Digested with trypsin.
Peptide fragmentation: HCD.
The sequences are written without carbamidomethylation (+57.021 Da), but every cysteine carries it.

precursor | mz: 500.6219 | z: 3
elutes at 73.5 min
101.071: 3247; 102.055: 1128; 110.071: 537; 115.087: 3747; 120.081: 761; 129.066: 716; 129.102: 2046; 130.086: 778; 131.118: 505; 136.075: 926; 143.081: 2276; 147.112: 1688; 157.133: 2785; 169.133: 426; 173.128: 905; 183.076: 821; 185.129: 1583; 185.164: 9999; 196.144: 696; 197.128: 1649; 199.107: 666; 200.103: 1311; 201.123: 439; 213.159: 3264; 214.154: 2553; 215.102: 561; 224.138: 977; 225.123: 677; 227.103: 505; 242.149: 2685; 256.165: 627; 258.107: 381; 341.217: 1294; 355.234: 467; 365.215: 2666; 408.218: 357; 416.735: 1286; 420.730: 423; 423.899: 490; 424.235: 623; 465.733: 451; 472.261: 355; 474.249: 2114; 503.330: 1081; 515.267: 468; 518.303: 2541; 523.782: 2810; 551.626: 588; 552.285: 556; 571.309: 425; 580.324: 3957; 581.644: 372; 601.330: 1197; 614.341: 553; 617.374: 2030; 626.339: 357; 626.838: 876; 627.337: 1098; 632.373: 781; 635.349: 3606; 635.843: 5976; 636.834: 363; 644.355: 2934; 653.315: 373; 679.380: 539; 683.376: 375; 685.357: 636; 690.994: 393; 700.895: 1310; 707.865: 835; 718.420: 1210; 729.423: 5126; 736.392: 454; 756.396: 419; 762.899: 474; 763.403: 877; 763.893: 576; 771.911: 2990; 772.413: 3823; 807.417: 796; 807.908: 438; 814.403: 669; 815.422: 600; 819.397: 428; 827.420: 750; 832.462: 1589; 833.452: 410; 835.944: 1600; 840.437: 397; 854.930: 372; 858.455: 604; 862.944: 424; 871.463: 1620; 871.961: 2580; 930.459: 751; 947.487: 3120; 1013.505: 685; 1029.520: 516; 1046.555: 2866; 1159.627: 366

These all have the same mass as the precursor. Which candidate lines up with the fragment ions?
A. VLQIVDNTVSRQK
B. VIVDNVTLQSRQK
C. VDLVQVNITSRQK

VLQIVDNTVSRQK, option A.

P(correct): 0.99
Interpreted peaks:
ion	m/z
immonium Q	101.071
y1-H2O	129.102
y1-NH3	130.086
y1	147.112
int(TV-CO)	173.128
a2	185.164
int(TV)	201.123
b2	213.159
int(LQ-CO)	214.154
int(VD)	215.102
int(LQ)	242.149
b3	341.217
int(LQI)	355.234
y7-NH3++	408.218
y7++	416.735
y8-NH3++	465.733
y8++	474.249
y9-NH3++	515.267
y4	518.303
y9++	523.782
y10++	580.324
y5	617.374
y11-H2O++	635.349
y11-NH3++	635.843
y11++	644.355
y12++	700.895
y6	718.420
y7	832.462
y8-NH3	930.459
y8	947.487
y9	1046.555